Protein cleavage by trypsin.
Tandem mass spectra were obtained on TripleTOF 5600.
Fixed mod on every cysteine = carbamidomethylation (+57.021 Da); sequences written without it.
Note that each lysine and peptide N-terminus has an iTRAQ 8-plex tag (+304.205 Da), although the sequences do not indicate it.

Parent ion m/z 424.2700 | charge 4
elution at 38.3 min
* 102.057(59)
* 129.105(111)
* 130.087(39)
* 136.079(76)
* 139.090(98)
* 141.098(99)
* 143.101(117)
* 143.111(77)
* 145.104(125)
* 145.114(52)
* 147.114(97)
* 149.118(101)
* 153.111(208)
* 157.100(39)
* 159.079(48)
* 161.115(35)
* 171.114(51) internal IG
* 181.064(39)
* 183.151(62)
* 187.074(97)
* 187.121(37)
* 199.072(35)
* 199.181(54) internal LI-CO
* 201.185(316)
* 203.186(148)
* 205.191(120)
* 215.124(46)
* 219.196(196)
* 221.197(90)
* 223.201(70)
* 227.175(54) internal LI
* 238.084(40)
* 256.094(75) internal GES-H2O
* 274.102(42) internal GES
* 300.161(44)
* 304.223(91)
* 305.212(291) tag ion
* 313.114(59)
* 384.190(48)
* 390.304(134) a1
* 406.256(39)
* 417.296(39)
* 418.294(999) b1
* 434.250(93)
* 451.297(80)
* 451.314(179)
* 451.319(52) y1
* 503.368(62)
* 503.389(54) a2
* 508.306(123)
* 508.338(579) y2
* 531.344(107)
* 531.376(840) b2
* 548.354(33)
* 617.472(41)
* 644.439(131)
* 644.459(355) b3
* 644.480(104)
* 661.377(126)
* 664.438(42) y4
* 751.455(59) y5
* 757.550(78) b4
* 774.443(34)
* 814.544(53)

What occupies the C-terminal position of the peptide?
The residue is lysine (K).

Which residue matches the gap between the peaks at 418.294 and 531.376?
Delta = 113.082; match: leucine or isoleucine (L/I) (residue mass 113.084).

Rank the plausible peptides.
  ILIIGESGVGK 0.99

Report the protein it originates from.
Ras-related protein Rab-18 (RAB18, A0ABI7XQJ9), residues 11 to 21.